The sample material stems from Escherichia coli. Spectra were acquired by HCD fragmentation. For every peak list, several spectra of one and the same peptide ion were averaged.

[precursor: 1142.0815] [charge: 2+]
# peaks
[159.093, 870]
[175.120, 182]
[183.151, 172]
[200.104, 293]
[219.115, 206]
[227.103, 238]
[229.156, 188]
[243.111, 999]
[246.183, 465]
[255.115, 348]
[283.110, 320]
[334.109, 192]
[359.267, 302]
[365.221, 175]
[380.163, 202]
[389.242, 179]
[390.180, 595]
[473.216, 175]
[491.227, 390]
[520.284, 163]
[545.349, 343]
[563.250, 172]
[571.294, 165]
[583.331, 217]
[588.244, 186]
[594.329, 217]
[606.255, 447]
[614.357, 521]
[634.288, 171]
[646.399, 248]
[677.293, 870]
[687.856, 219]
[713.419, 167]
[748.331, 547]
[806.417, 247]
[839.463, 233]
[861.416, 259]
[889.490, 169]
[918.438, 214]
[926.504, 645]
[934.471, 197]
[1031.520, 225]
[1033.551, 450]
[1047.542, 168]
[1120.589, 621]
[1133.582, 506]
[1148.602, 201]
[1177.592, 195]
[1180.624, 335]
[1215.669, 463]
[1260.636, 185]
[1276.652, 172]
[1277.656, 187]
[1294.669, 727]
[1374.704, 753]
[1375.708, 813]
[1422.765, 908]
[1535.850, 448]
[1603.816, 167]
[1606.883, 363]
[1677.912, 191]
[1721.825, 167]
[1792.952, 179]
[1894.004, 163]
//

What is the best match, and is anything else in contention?
[Carbamyl]-AQFTDAAIKNFGSGWTWLVK
Probability: 99%
Competing matches: none in contention

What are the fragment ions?
m/z 159.093: imm W
m/z 229.156: y2-NH3+
m/z 243.111: b2+
m/z 246.183: y2+
m/z 359.267: y3+
m/z 390.180: b3+
m/z 473.216: b4-H2O+
m/z 491.227: b4+
m/z 545.349: y4+
m/z 588.244: b5-H2O+
m/z 606.255: b5+
m/z 646.399: y5+
m/z 677.293: b6+
m/z 748.331: b7+
m/z 839.463: y15++
m/z 861.416: b8+
m/z 889.490: y7+
m/z 1033.551: y9+
m/z 1133.582: parent-NH3++
m/z 1180.624: y10+
m/z 1276.652: y11-H2O+
m/z 1277.656: y11-H2O+ 13C
m/z 1294.669: y11+
m/z 1422.765: y12+
m/z 1535.850: y13+
m/z 1606.883: y14+
m/z 1677.912: y15+
m/z 1792.952: y16+
m/z 1894.004: y17+

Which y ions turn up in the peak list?
y2, y3, y4, y5, y7, y9, y10, y11, y12, y13, y14, y15, y16 and y17.

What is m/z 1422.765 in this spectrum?
Peak m/z 1422.765 -> y12+: the last 12 residues (KNFGSGWTWLVK), charge 1+.